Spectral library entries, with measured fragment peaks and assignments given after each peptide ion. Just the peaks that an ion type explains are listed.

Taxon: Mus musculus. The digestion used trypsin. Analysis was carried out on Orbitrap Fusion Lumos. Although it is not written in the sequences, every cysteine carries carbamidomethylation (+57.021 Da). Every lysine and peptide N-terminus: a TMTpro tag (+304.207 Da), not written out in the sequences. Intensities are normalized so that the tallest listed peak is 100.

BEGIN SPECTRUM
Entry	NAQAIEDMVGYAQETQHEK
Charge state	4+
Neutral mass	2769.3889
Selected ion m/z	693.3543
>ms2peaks
[110.071,13] Imm-H
[136.076,21] Imm-Y
[305.215,28] tag ion
[358.161,8] int IED
[419.258,21] b1
[451.320,75] y1
[490.295,18] b2
[618.353,66] b3
[672.364,9] b4-NH3
[689.390,100] b4
[717.422,21] y3
[802.474,8] b5
[828.454,10] y4-NH3
[946.527,11] y5
[1046.543,27] b7
[1176.584,7] y18++
[1274.667,12] y8
[1494.750,23] y10
[1593.822,8] y11
END SPECTRUM
Reliability: 0.99